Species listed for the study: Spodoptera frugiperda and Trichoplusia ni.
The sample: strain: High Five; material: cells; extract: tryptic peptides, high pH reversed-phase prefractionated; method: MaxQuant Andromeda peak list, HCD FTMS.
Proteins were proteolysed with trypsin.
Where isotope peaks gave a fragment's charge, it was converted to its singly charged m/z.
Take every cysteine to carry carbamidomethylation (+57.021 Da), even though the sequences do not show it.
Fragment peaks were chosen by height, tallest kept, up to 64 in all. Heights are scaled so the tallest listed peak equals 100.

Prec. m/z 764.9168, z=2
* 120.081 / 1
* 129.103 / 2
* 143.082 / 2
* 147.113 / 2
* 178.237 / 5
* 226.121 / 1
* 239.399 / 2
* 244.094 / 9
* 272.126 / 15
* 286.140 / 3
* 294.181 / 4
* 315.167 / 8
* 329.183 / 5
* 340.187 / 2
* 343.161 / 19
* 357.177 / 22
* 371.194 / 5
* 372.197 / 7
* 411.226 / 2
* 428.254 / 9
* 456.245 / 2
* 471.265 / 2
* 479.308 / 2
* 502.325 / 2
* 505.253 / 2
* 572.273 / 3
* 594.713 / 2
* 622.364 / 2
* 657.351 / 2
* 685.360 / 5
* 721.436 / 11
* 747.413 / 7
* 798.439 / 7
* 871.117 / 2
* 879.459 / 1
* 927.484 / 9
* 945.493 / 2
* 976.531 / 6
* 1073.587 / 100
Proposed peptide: VGDAIPPTFELLEK
Estimated confidence: highly likely, 90%
Elemental formula: C71H113N15O22 | Theoretical neutral mass: 1527.8185 Da | Error: +0.4 ppm | Explained intensity: 67% | From protein: phosphatidylinositol-3,5-bisphosphate 3-phosphatase (LOC113500002, A0A7E5W8A9) | Position in protein: 619-632 | Protein's organism: Trichoplusia ni | Precursor neutral mass: 1527.819 Da | Residues whose order the peaks leave open: V1-D3, P7-E10, L11-E13
Fragment matches:
immonium F	120.081
a2	129.103
y1	147.113
GDA internal	244.094
b3	272.126
a4	315.167
b4	343.161
GDAI internal	357.177
b5	456.245
y4	502.325
PPTFE internal	572.273
PPTFEL internal	685.360
y8	976.531
y9	1073.587